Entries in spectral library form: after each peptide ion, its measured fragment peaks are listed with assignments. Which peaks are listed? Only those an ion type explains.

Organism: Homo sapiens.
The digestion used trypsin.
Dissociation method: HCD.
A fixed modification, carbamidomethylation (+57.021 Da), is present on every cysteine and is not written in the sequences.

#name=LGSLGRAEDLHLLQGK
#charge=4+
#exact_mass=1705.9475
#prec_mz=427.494
peak_mz	Height %	Ion
110.071	33	Imm-H
117.066	2	internal-GS-CO
129.102	10	y1-H2O
130.086	7	y1-NH3
143.117	5	a2
145.061	3	internal-GS
147.113	6	y1
171.113	10	b2
186.123	5	y2-H2O
204.134	12	y2
223.156	3	internal-LH-CO
227.175	3	internal-LL
240.134	2	b3-H2O
251.151	6	internal-LH
314.185	3	y3-H2O
315.167	2	y3-NH3
332.195	7	y3
348.212	19	y6++
404.754	23	y7++
445.276	17	y4
446.250	4	y12+++
483.950	5	y13+++
512.952	27	y14+++
531.961	100	y15+++
553.308	2	y10-H2O++
558.360	26	y5
575.303	14	b11++
631.848	10	b12++
743.897	2	b14-NH3++
899.457	21	b9
ID confidence: 99%

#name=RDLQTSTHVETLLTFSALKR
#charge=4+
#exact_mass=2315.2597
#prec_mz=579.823
peak_mz	Height %	Ion
110.072	12	Imm-H
120.081	45	Imm-F
175.119	18	y1
187.144	3	internal-TL-CO
197.128	2	internal-TL-H2O
207.113	1	internal-FS-CO
208.652	1	y3++
215.139	3	internal-TL
217.097	1	internal-FS-H2O
221.129	10	internal-TF-CO
229.118	1	internal-DL
235.107	1	internal-FS
244.169	10	y4++
249.124	2	internal-TF
272.135	3	b2
286.188	3	y2-NH3
287.687	12	y5++
303.214	8	y2
361.222	14	y6++
385.219	1	b3
402.740	3	y7-H2O++
411.746	12	y7++
416.299	19	y3
459.281	2	y8-H2O++
461.229	6	b8-H2O++
468.286	3	y8++
470.236	28	b8++
487.335	30	y4
505.629	4	y13+++
513.276	6	b4
519.770	22	b9++
532.616	6	b14+++
556.354	3	y5-H2O
557.346	4	y5-NH3
574.368	91	y5
575.569	19	precursor-NH3++++
575.822	7	precursor-NH3++++ iso1
584.292	37	b10++
614.328	4	b5
625.811	100	b11-H2O++
630.869	3	y11-H2O++
634.816	85	b11++
639.873	7	y11++
682.353	51	b12-H2O++
689.412	6	y12++
691.357	43	b12++
701.356	4	b6
703.419	1	y6-H2O
704.415	3	y6-NH3
721.436	54	y6
738.894	3	b13-H2O++
747.899	14	b13++
748.402	14	b13++ iso1
757.938	2	y13++
774.412	4	a7
784.395	7	b7-H2O
789.418	33	b14-H2O++
798.430	7	b14++
802.407	19	b7
805.465	8	y7-NH3
822.483	46	y7
935.564	7	y8
939.464	8	b8
1038.542	4	b9
1149.700	1	y10
ID confidence: 99%